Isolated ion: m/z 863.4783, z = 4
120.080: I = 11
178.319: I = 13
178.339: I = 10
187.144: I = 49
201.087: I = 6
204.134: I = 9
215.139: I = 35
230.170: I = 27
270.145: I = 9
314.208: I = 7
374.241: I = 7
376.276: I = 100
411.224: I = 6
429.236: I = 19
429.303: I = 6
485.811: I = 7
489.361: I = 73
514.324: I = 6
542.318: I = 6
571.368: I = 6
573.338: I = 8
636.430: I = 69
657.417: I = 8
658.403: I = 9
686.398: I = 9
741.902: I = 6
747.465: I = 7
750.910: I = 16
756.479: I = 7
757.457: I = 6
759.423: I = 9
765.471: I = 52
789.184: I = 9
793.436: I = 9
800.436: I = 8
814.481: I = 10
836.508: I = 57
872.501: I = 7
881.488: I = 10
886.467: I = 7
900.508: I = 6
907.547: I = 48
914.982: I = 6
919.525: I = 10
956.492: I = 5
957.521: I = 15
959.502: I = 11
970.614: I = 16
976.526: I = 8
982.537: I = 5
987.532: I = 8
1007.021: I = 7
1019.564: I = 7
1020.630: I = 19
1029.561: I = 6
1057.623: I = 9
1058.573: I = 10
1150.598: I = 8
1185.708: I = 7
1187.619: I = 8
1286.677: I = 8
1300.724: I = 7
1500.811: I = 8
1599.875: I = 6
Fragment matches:
y1: 376.276
y2: 489.361
y3: 636.430
y5: 836.508
y4: 765.471
a2: 187.144
y6: 907.547
b2: 215.139
whole tag: 230.170
b4: 429.236
y7: 1020.630
b12^2: 750.910
b7: 970.614
imm F: 120.080
int DIAK[TMT6plex]: 657.417
b13^2: 800.436
b21-H2O^2: 1150.598
b12: 1500.811
b10: 1300.724
b18-H2O^2: 1007.021
y4-H2O: 747.465
b3: 314.208
b15^2: 886.467
b9: 1185.708
b7^2: 485.811
b12-H2O^2: 741.902
int AE: 201.087
b13: 1599.875
b4-H2O: 411.224
a5: 514.324
b5: 542.318
b16^2: 914.982
int AK[TMT6plex]: 429.303
b17-H2O^2: 956.492
Top hit: TLVDIAK[TMT6plex]SQDAEVGDGTTSVTLLAAEFLK[TMT6plex]
Match confidence: secure
Modifications: a TMT 6/10/11-plex tag on K7 and a TMT 6/10/11-plex tag on K29; Precursor mass error: -2.0 ppm; Bond coverage: 18 of 28; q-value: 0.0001; Protein: T-complex protein 1 subunit eta (CCT7, Q99832); Observed mass: 3449.884 Da; Residues whose order the peaks leave open: T1-L2, A6-K7, S8-Q9, A11-E12, G14-D15, T17-L22

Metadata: The biological source of the sample is Homo sapiens. Digest: trypsin. MS2 spectra: HCD, acquired on Orbitrap Fusion Lumos.